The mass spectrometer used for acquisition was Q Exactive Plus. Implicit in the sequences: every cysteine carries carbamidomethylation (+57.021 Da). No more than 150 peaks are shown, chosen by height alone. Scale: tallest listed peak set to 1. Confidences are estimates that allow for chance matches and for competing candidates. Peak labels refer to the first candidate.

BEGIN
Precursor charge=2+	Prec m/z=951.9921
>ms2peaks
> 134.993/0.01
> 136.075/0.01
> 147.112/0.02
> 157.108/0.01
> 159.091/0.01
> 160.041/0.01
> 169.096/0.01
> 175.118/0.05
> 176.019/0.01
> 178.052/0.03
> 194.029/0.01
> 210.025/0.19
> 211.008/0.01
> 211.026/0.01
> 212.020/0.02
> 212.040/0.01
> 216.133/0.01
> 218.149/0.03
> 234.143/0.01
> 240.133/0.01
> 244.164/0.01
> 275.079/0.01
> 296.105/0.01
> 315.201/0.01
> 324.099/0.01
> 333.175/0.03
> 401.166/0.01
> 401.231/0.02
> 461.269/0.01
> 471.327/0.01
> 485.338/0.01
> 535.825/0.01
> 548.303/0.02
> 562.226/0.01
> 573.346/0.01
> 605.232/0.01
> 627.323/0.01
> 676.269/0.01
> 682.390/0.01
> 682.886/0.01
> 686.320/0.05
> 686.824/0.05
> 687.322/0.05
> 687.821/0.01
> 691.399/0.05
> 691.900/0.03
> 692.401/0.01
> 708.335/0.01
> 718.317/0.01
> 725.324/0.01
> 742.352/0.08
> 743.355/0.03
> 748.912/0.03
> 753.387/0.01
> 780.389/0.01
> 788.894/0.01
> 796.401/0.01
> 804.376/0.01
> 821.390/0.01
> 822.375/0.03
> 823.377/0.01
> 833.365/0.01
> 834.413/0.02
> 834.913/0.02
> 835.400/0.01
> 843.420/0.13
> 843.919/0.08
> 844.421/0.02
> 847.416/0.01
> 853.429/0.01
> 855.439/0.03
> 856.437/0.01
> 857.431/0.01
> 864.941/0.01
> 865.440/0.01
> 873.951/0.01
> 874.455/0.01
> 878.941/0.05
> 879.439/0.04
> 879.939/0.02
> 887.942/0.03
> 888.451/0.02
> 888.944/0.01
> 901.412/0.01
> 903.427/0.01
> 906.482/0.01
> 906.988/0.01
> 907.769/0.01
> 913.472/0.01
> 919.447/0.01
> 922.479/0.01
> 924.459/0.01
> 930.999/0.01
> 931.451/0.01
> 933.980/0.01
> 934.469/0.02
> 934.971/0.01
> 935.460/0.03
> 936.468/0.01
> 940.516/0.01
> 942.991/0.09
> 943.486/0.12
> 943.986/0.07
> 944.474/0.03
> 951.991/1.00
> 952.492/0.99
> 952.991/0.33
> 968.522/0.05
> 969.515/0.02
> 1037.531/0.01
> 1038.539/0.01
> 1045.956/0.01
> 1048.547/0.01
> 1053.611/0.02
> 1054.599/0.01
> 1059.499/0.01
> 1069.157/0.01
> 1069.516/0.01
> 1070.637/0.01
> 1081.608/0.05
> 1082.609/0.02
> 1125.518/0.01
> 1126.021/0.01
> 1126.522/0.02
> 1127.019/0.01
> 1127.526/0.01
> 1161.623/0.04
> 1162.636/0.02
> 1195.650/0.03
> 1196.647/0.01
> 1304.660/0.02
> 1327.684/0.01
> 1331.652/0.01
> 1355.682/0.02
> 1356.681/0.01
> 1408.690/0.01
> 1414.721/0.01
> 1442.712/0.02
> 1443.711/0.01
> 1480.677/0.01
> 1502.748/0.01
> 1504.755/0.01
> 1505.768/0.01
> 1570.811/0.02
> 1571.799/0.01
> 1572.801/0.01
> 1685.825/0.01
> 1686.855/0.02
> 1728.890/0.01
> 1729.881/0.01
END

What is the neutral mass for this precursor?
The expression (m/z − 1.00728) × 2 evaluates to 1901.970 Da.

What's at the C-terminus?
It is lysine (K).

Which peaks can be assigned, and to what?
147.112: y1 +K | 218.149: y2 +A | 333.175: y3 +D | 461.269: y4 +K | 548.303: y5 +S | 708.335: y6 +C | 822.375: y7 +N | 935.460: y8 +I | 1048.547: y9 +I | 1161.623: y10 +I | 1502.748: y13 +PED | 873.951: y15++ +IM | 401.231: b3 +RIM | 627.323: b5 +PE | 742.352: b6 +D | 855.439: b7 +I | 968.522: b8 +I | 1081.608: b9 +I | 1195.650: b10 +N | 1355.682: b11 +C | 1442.712: b12 +S | 1570.811: b13 +K | 1685.825: b14 +D | 843.420: b14++ | 878.941: b15++ +A | 804.376: y7-H2O | 864.941: y15-H2O++ | 725.324: b6-NH3 | 834.413: b14-H2O++ | 940.516: a8 | 1053.611: a9 | 1327.684: a11 | 1414.721: a12 | 942.991: precursor-H2O++ | 943.486: precursor-NH3++ | 951.991: precursor++ | 216.133: int SK | 275.079: int NC | 743.355: b6 M+1 | 823.377: y7 M+1 | 834.913: b14-H2O++ M+1 | 843.919: b14++ M+1 | 844.421: b14++ M+2 | 856.437: b7 M+1 | 857.431: b7 M+2 | 865.440: y15-H2O++ M+1 | 874.455: y15++ M+1 | 879.439: b15++ M+1 | 879.939: b15++ M+2 | 936.468: y8 M+1 | 943.986: precursor-NH3++ M+1 | 944.474: precursor-NH3++ M+2 | 952.492: precursor++ M+1 | 952.991: precursor++ M+2 | 969.515: b8 M+1 | 1054.599: a9 M+1 | 1082.609: b9 M+1 | 1162.636: y10 M+1 | 1196.647: b10 M+1 | 1356.681: b11 M+1 | 1443.711: b12 M+1 | 1571.799: b13 M+1 | 1572.801: b13 M+2 | 1686.855: b14 M+1

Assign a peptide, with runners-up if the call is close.
RIMPEDIIINCSKDAK (confidence 0.99)